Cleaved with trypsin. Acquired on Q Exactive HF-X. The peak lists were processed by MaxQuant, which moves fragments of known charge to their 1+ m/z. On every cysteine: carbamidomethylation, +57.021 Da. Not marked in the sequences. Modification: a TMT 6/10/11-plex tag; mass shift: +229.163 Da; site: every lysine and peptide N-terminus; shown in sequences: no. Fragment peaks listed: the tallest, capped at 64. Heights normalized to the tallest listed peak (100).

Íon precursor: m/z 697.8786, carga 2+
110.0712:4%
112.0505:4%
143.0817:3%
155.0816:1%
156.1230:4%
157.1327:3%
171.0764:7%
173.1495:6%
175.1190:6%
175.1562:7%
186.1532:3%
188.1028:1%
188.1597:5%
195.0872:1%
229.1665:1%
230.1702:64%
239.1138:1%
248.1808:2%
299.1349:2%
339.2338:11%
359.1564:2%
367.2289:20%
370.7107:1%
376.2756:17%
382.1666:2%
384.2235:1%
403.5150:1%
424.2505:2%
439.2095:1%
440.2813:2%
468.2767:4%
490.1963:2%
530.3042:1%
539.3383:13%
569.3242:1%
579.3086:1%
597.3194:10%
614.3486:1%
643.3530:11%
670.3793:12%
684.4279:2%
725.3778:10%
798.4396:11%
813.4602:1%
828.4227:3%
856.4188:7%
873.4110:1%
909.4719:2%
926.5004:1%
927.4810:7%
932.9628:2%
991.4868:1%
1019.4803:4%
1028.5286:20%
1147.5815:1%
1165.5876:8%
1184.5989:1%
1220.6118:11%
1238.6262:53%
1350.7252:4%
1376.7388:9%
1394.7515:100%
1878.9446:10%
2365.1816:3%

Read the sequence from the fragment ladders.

The precursor is at m/z 697.8786, its charge is 2+, and its neutral mass is 1393.743 Da.

The y ions, taken from the C-terminus, build up from water plus a proton (19.018):
y1 376.2756: +357.2578 = K(+229.16)
y2 539.3383: +163.0627 = Y
y3 670.3793: +131.0410 = M
y4 798.4396: +128.0603 = Q
y5 927.4810: +129.0414 = E
y6 1028.5286: +101.0476 = T
From the final y ion to the whole peptide (MH+): 366.22 = H with the terminal +229.16

b ladder, read from the N-terminal end, beginning with a proton (1.007):
b1 367.2289: +366.2216 = H with the terminal +229.16
b2 468.2767: +101.0478 = T
b3 597.3194: +129.0427 = E
b4 725.3778: +128.0584 = Q
b5 856.4188: +131.0410 = M
b6 1019.4803: +163.0615 = Y
How far from the last b ion to MH+ minus water? 357.26 = K(+229.16)

Matched peptide: HTEQMYK. Calculated mass: 1393.743 Da.

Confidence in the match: 99%
What each peak is: immonium H at 110.0712, cleaved tag at 230.1702, a1 at 339.2338, TEQ internal at 359.1564, b1 at 367.2289, y1 at 376.2756, a2 at 440.2813, b2 at 468.2767, TEQM internal at 490.1963, y2 at 539.3383, a3 at 569.3242, b3-H2O at 579.3086, b3 at 597.3194, y3 at 670.3793, b4 at 725.3778, y4 at 798.4396, a5 at 828.4227, b5 at 856.4188, y5-H2O at 909.4719, y5 at 927.4810, a6 at 991.4868, b6 at 1019.4803, y6 at 1028.5286, prec at 1394.7515